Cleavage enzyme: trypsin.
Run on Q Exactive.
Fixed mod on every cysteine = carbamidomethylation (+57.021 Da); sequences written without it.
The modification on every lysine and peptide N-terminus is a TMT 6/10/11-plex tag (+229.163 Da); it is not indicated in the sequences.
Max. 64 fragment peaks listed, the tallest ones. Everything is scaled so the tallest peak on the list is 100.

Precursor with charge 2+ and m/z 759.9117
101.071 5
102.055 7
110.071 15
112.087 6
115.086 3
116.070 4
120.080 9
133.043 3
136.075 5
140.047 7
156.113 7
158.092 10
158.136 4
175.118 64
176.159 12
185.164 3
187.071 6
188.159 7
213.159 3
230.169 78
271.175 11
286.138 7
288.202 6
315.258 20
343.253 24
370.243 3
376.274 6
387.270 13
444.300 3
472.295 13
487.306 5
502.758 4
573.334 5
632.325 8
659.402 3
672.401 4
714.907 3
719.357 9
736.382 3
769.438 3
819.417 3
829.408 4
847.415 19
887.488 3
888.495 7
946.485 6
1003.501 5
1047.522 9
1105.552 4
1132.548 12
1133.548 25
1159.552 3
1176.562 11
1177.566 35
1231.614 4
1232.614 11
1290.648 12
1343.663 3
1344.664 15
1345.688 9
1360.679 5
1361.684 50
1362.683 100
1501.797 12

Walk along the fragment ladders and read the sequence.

The 2+ precursor ion, m/z 759.9117, has neutral mass 1517.809 Da.

With water plus a proton (19.018) as the starting point, the y ladder from the C-terminus reads:
y1 175.118: +156.100 = R
y2 288.202: +113.084 = L/I
y3 387.270: +99.068 = V
y 573.334: +186.064 = a gap that fits W, or A + D, or E + G (order open)
y 672.401: +99.067 = V
y 887.488: +215.087 = a gap that fits N + T, or Q + S (order open)
y 1047.522: +160.034 = C(+57.02)
y 1176.562: +129.040 = E
From the final y ion to the full peptide (MH+): 342.25 = L/I with the terminal +229.16

The b ions, taken from the N-terminus, build up from a proton (1.007):
b1 343.253: +342.246 = L/I with the terminal +229.16
b2 472.295: +129.042 = E
b3 632.325: +160.030 = C(+57.02)
b4 719.357: +87.032 = S
b5 847.415: +128.058 = Q
b6 946.485: +99.070 = V
b7 1003.501: +57.016 = G
b8 1132.548: +129.047 = E
b9 1231.614: +99.066 = V
Going from the last b ion to the whole peptide (MH+ minus water): 269.19 = a gap that fits L/I + R (order open)

The matching sequence is IECSQVGEVLR, which has a calculated mass of 1517.807 Da. The masses do not tell L from I, so that choice is not read from the ladders.

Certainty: very high, 99%
Peak assignments:
m/z 101.071: Q immonium
m/z 102.055: E immonium
m/z 112.087: R-NH3 immonium
m/z 133.043: C(cam) immonium
m/z 158.092: y1-NH3
m/z 175.118: y1
m/z 230.169: intact tag
m/z 271.175: y2-NH3
m/z 286.138: VGE internal
m/z 288.202: y2
m/z 315.258: a1
m/z 343.253: b1
m/z 370.243: y3-NH3
m/z 387.270: y3
m/z 444.300: a2
m/z 472.295: b2
m/z 573.334: y5
m/z 632.325: b3
m/z 672.401: y6
m/z 719.357: b4
m/z 819.417: a5
m/z 829.408: b5-H2O
m/z 847.415: b5
m/z 887.488: y8
m/z 946.485: b6
m/z 1003.501: b7
m/z 1047.522: y9
m/z 1132.548: b8
m/z 1176.562: y10
m/z 1231.614: b9